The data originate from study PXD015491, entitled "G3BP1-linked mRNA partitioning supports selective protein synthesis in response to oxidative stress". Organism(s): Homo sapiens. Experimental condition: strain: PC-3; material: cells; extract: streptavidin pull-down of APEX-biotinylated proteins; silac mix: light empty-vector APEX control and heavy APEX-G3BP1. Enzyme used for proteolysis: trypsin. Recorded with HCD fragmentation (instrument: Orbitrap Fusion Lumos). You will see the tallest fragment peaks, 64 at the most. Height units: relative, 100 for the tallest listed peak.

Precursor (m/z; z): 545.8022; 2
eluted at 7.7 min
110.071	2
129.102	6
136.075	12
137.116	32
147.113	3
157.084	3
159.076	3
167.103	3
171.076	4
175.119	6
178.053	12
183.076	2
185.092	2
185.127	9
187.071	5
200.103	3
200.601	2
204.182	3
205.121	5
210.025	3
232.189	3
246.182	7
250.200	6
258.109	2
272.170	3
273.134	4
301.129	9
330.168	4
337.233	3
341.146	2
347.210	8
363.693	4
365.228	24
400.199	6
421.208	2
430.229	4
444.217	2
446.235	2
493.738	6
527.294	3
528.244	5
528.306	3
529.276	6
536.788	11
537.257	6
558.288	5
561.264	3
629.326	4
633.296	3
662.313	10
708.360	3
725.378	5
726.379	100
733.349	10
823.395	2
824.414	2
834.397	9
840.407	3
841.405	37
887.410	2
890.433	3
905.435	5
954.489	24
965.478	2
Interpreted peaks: 159.076 (SA internal), 185.127 (y1), 200.103 (AQ internal), 232.189 (b2-H2O), 250.200 (b2), 337.233 (a3), 363.693 (y7^2), 365.228 (b3), 421.208 (y8^2), 430.229 (y4), 558.288 (y5), 629.326 (y6), 708.360 (y7-H2O), 726.379 (y7), 823.395 (y8-H2O), 841.405 (y8), 954.489 (y9)
Top hit: K[Label:13C(6)15N(2)]LDPAQSASR[Label:13C(6)15N(4)] (99%)
Error: +0.1 ppm
Matched intensity: 49%
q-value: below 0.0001
Protein's organism: Homo sapiens
Observed mass: 1089.590 Da